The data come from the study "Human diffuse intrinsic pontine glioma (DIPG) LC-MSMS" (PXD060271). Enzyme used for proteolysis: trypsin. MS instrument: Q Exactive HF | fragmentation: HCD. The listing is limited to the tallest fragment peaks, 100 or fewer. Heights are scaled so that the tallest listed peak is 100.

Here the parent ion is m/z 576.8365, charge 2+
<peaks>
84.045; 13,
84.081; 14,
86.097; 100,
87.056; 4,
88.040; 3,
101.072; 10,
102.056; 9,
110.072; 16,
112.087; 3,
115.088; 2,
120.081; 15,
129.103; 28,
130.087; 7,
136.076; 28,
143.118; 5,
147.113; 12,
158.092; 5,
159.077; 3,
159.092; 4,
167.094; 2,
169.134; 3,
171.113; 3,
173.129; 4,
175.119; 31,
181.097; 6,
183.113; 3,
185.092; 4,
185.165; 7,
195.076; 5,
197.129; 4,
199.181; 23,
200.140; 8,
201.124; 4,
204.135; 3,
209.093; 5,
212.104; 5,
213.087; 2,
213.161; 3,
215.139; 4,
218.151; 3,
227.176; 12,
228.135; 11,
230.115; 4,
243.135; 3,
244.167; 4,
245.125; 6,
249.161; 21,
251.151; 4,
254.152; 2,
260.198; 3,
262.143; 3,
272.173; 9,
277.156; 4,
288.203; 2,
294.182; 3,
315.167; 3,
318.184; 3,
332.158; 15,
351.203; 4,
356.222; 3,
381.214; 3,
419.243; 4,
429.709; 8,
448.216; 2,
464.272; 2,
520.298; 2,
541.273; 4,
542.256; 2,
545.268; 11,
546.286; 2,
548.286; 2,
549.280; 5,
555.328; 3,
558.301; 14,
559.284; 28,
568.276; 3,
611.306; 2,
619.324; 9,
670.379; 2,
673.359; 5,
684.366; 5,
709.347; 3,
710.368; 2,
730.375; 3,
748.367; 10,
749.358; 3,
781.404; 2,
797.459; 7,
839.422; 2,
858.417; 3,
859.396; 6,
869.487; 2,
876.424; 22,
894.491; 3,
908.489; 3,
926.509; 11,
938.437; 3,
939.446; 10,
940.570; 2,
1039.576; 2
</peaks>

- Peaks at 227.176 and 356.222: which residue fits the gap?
  The gap equals 129.046 and corresponds to glutamate (E), which has a residue mass of 129.043.

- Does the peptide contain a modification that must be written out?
  Modifications to report: none.

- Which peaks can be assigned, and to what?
  147.113 (y1) | 218.151 (y2) | 555.328 (y5) | 684.366 (y6) | 797.459 (y7) | 926.509 (y8) | 1039.576 (y9) | 520.298 (y9^2) | 227.176 (b2) | 356.222 (b3) | 129.103 (y1-H2O) | 130.087 (y1-NH3) | 200.140 (y2-H2O) | 201.124 (y2-NH3) | 908.489 (y8-H2O) | 199.181 (a2) | 84.045 (E-H2O immonium) | 84.081 (K-NH3 immonium) | 86.097 (L/I immonium) | 102.056 (E immonium) | 110.072 (H immonium)

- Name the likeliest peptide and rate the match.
  1) ILELESHLAK, 99%

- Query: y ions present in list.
  y1, y2, y5, y6, y7, y8 and y9.

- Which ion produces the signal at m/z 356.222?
  m/z 356.222 is identified as b3, representing the first 3 residues (ILE), charge 1+.

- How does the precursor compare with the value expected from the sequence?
  Against the calculated m/z of 576.8348, the error is +3.0 ppm.